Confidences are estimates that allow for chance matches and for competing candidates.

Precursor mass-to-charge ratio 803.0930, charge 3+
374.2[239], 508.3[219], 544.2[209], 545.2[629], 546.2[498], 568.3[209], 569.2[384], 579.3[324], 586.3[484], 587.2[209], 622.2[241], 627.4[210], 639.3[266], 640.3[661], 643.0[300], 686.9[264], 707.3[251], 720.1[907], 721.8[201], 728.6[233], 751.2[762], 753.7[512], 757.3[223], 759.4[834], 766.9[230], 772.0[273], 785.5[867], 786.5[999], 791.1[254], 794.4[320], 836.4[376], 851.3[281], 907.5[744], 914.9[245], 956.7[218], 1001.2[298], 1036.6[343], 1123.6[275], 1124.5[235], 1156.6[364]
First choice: SITVRTKKQELSEAEQATRTM, probability 0.99
Modifications: none; Monoisotopic mass: 2406.2537 Da; Error: +1.5 ppm; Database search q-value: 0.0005; Stretches of unproven order: S1-E10
Fragment matches:
786.5 b7 or b14^2
720.1 b19^3
751.2 b13^2
907.5 y8
753.7 b20^3
586.3 b10^2
836.4 y7
1036.6 y9
579.3 y5
643.0 b11^2
1001.2 b18^2
851.3 b15^2
1123.6 y10
707.3 y6
914.9 b16^2
1124.5 y10 iso1
508.3 y4

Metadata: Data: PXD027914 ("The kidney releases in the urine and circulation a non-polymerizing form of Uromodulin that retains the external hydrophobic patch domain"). Sample: Homo sapiens. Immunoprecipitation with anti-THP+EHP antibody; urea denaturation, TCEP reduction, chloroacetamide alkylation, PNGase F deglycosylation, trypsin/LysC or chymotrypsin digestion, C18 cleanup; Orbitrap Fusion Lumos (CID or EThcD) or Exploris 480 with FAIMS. Protease: chymotrypsin. The fragments were produced by CID. Fragment tolerance: 0.5 m/z.